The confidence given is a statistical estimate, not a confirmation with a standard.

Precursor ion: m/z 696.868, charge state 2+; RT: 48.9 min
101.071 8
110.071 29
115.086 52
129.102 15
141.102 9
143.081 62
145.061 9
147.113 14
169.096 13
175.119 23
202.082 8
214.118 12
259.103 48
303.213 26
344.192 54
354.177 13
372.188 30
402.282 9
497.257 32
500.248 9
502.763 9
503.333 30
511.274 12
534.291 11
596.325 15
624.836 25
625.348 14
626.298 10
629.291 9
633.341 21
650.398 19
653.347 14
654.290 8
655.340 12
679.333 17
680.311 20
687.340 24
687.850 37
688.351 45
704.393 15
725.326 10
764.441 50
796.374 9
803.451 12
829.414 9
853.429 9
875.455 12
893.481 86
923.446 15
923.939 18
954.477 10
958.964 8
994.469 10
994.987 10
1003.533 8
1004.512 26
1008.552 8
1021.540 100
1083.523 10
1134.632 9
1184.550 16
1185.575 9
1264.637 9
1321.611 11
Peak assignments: 101.07 = immonium Q; 129.10 = y1-H2O+; 145.06 = b2+; 147.11 = y1+; 202.08 = b3+; 259.10 = b4+; 303.21 = y2+; 344.19 = a5+; 354.18 = b5-H2O+; 372.19 = b5+; 402.28 = y3+; 500.25 = b6+; 502.76 = y8-NH3++; 503.33 = y4+; 511.27 = y8++; 596.33 = y10++; 624.84 = y11++; 629.29 = b7+; 650.40 = y5+; 653.35 = y12++; 688.35 = p-NH3++; 725.33 = b8-H2O+; 764.44 = y6+; 893.48 = y7+; 1003.53 = y8-H2O+; 1004.51 = y8-NH3+; 1021.54 = y8+; 1134.63 = y9+
Sequences that fit:
  SGGGLQENFTVRK	secure, 99%
Molecular formula: C59H97N19O20
Calculated monoisotopic mass: 1391.7157 Da
Explained intensity: 54%
Bonds covered: 12 of 12
Measured neutral mass: 1391.721 Da
Residues the ladder does not order: none

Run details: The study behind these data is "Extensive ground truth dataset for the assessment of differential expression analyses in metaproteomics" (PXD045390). Digest: trypsin. Data were collected with HCD fragmentation on Orbitrap Exploris 480.